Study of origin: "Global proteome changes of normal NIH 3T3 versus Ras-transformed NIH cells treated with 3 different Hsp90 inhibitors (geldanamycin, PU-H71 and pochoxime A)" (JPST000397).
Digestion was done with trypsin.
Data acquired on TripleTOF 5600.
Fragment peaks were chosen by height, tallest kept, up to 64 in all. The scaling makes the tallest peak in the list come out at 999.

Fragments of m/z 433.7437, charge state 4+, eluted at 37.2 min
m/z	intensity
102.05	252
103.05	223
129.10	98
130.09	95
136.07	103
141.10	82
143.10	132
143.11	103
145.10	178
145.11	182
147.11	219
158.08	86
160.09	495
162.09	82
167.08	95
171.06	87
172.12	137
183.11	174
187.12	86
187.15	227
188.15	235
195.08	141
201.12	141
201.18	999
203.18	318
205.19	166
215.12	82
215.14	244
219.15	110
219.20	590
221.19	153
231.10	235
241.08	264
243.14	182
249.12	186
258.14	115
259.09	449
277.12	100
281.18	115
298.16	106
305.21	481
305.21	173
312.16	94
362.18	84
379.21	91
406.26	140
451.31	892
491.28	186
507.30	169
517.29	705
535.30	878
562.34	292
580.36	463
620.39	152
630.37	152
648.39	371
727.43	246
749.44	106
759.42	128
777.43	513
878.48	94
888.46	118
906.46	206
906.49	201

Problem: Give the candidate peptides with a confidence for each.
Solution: [+304.2054]-ETLEEVFEK[+304.2054] - 0.99

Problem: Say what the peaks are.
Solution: 451.31 [y_1], 535.30 [b_2], 517.29 [b_2-H2O], 777.43 [b_4], 580.36 [y_2], 648.39 [b_3], 562.34 [y_2-H2O], 102.05 [imm(E)], 727.43 [y_3], 906.46 [b_5], 305.21 [cleaved tag], 507.30 [a_2], 630.37 [b_3-H2O], 620.39 [a_3], 406.26 [a_1], 759.42 [b_4-H2O], 888.46 [b_5-H2O], 749.44 [a_4], 878.48 [a_5]

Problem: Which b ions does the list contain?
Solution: b2, b3, b4 and b5.

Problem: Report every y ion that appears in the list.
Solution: y1, y2 and y3.

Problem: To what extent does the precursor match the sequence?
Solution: Since the calculated m/z is 433.7461, the error works out to -5.5 ppm.